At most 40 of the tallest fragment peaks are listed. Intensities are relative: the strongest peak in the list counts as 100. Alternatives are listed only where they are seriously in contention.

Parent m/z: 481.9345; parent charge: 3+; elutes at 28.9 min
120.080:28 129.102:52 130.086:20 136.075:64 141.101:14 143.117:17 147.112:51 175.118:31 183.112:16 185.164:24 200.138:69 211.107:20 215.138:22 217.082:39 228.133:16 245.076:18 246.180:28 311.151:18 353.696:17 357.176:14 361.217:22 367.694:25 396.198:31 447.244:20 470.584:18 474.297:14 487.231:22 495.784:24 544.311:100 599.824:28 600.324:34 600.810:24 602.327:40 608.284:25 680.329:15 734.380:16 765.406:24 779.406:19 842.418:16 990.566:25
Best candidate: NLEPPKYVEQVK
Confidence: confident
Formula: C66H106N16O20 | Bonds covered: 6 of 11 | Measured neutral mass: 1442.782 Da | Order taken from the database: N1-L2, P5-K6, Y7-Q10
Interpreted peaks: 544.311: y9++; 200.138: a2; 136.075: imm(Y); 129.102: y1-H2O; 147.112: y1; 600.324: y10-NH3++; 599.824: y10-H2O++; 246.180: y2; 990.566: y8; 495.784: y8++; 765.406: y6; 130.086: y1-NH3; 211.107: b2-NH3; 228.133: b2; 357.176: b3

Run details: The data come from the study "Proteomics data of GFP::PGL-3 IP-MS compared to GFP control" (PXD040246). Source organism: Caenorhabditis elegans. Enzyme used for proteolysis: trypsin. Fragmentation was carried out by HCD, with Orbitrap Exploris 480 as the instrument.